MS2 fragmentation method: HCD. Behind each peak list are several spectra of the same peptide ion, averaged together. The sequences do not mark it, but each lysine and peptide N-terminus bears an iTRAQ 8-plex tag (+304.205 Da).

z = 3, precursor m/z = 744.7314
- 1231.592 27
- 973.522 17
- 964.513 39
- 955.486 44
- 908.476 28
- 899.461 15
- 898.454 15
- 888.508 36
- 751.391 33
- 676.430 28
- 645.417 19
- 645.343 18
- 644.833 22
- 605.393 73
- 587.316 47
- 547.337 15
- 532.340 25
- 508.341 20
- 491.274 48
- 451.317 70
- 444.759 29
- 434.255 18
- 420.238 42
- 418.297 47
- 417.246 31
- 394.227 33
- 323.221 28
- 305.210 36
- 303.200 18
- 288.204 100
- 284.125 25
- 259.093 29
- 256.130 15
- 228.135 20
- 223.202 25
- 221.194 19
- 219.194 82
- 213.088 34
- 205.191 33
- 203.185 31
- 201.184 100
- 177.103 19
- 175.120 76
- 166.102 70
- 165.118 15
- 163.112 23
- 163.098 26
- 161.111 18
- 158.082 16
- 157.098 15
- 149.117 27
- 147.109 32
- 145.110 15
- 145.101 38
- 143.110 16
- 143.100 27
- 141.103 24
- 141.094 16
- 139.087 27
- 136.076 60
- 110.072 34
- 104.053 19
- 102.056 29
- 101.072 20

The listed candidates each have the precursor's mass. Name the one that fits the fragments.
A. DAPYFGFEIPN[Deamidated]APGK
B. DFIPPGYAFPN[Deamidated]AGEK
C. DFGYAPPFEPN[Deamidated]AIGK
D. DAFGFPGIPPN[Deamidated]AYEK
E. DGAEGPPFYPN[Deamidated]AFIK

Select A (DAPYFGFEIPN[Deamidated]APGK).

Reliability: confident
Ions assigned: 451.317 -> y1, 508.341 -> y2, 605.393 -> y3, 303.200 -> y3++, 676.430 -> y4, 888.508 -> y6, 444.759 -> y6++, 420.238 -> b1, 491.274 -> b2, 751.391 -> b4, 898.454 -> b5, 955.486 -> b6, 1231.592 -> b8, 284.125 -> internal PN[Deamidated]A, 102.056 -> E immonium, 136.076 -> Y immonium, 305.210 -> tag ion, 899.461 -> b5 isotope